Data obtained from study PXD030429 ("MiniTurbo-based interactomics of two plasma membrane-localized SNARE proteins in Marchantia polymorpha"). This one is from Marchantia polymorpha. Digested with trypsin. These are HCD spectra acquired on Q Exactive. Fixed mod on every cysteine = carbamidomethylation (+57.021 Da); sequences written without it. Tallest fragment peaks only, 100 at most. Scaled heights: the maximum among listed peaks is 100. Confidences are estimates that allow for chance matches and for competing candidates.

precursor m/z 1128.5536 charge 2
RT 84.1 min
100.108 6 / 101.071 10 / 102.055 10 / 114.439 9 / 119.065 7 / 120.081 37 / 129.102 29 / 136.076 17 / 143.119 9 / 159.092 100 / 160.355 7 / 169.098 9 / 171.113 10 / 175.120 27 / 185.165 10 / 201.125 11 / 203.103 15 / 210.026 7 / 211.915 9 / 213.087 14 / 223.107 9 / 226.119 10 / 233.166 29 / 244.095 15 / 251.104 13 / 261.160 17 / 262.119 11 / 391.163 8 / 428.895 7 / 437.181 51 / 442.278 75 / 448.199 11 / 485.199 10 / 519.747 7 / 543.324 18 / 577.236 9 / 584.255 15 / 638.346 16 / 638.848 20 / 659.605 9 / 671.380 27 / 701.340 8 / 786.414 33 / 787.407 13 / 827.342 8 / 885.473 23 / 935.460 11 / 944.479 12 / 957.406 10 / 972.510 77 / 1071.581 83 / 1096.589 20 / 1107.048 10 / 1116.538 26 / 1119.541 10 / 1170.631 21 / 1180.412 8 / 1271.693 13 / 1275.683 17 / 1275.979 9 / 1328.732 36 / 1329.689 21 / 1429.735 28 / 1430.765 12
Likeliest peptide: SYWFNETGTVVSVDQTPGLR
Estimated probability: 99%
Formula: C101H150N26O33
Precursor mass error: +3.0 ppm
Bond coverage: 15 of 19
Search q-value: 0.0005
Source protein: Uncharacterized protein (AXG93_2899s1030, A0A176VDL0)
Species: Marchantia polymorpha
Neutral mass: 2255.093 Da
Specificity: one end was not made by the enzyme
Stretches of unproven order: S1-Y2, N5-E6, P17-L19
Matched peaks: [(101.071, "imm. Q"), (102.055, "imm. E"), (120.081, "imm. F"), (136.076, "imm. Y"), (143.119, "internal-GL-CO"), (159.092, "imm. W"), (171.113, "internal-GL"), (175.120, "y1"), (201.125, "internal-TV"), (223.107, "a2"), (244.095, "internal-NE"), (251.104, "b2"), (262.119, "internal-FN"), (391.163, "internal-FNE"), (437.181, "b3"), (442.278, "y4"), (448.199, "internal-WFN"), (543.324, "y5"), (584.255, "b4"), (671.380, "y6"), (786.414, "y7"), (827.342, "b6"), (885.473, "y8"), (972.510, "y9"), (1071.581, "y10"), (1119.541, "precursor-H2O++"), (1170.631, "y11"), (1271.693, "y12"), (1328.732, "y13")]